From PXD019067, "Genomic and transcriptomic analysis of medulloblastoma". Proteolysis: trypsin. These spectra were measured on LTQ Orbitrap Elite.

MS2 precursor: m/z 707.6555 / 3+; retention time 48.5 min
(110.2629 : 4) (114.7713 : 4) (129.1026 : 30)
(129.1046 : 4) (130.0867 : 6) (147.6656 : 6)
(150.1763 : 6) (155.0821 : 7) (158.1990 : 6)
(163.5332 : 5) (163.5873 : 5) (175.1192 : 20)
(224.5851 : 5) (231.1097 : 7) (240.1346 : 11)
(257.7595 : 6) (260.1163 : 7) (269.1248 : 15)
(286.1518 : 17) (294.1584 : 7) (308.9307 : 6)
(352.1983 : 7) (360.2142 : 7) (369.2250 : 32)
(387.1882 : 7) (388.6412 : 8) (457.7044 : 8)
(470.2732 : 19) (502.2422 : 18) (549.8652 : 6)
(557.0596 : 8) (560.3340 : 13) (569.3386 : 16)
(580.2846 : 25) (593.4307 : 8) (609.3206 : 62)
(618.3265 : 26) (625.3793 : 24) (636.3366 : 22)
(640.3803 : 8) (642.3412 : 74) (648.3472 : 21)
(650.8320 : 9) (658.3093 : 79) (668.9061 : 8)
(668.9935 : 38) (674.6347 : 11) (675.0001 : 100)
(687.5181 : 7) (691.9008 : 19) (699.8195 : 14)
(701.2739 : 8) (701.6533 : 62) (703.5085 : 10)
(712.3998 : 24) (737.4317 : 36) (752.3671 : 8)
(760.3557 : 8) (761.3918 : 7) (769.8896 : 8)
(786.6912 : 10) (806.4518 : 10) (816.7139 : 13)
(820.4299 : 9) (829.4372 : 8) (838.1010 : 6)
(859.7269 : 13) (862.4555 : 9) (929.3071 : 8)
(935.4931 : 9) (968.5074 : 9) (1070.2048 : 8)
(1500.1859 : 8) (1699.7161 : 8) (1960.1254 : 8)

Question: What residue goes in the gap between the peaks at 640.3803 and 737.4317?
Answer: That is a gap of 97.0514, so it matches proline (P) (residue mass 97.0528).

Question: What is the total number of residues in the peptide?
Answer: Number of residues: 18.

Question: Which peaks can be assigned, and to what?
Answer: 175.12: y1 +R | 369.23: y3 +PP | 470.27: y4 +T | 640.38: y6 +GI | 737.43: y7 +P | 286.15: b2 +ER | 352.20: y3-NH3 | 360.21: y7-H2O²⁺ | 806.45: y8-H3PO4 | 935.49: y9-H3PO4 | 269.12: b2-NH3 | 580.28: b5-H3PO4 | 862.46: b8-H3PO4 | 675.00: p-H3PO4³⁺ | 701.65: p-H2O³⁺

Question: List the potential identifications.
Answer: ERPQS(ph)PGKQES(ph)PGITPPR - 99%

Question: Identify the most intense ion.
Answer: That peak, m/z 675.0001, is p-H3PO4³⁺: the whole peptide after loss of phosphoric acid.